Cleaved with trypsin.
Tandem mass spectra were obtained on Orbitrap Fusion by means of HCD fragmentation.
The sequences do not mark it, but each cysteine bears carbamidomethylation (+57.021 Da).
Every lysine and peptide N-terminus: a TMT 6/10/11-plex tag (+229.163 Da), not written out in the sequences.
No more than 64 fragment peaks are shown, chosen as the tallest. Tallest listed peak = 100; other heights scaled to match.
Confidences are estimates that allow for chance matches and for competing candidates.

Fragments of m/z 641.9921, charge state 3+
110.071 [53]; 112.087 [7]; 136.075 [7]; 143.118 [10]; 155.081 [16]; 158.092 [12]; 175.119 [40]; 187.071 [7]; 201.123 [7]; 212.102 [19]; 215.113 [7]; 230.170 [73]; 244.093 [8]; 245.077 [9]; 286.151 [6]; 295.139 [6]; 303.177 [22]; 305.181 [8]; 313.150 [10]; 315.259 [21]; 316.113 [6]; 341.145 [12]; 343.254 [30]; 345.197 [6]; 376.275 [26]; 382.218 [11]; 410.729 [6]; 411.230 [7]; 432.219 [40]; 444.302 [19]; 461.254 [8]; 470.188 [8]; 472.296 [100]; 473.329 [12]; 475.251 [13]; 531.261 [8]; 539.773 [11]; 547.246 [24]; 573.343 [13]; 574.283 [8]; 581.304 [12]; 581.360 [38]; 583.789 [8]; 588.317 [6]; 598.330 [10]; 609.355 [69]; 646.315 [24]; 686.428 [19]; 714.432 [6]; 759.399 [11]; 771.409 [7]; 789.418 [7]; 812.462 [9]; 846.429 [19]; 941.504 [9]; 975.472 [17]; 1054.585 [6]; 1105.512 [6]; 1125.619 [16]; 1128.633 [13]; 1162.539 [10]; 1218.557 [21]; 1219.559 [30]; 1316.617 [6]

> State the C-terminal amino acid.
Arginine [R].

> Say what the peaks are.
mz,ion
110.071,imm. H
112.087,imm. R-NH3
155.081,internal PG
158.092,y1-NH3
175.119,y1
187.071,internal GE
201.123,internal SL
212.102,internal PGG
215.113,y2-NH3
230.170,intact tag
244.093,internal GGE
245.077,internal DE
286.151,y3-NH3
303.177,y3
305.181,b3++
315.259,a1
316.113,internal GEE
341.145,internal PGGE
343.254,b1
382.218,b5++
410.729,b6++
432.219,y4
444.302,a2
470.188,internal PGGEE
472.296,b2
475.251,b7++
539.773,b8++
547.246,y5
574.283,b9-H2O++
581.360,a3
609.355,b3
646.315,y6
759.399,y7
846.429,y8
975.472,y9
1218.557,y12
1219.559,y12 M+1

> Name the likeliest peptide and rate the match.
LEHPGGEESLVDEAGR, probability 99%

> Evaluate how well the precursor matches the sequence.
Referenced to the computed m/z of 641.9918, the error is +0.4 ppm.

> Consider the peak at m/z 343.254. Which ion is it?
The peak at m/z 343.254 belongs to b1, i.e. the first residue (L), charge 1+.

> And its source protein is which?
Cytochrome b5 (CG3566-RB, D2NUJ7), residues 40 to 55 (shared; other genes: 2).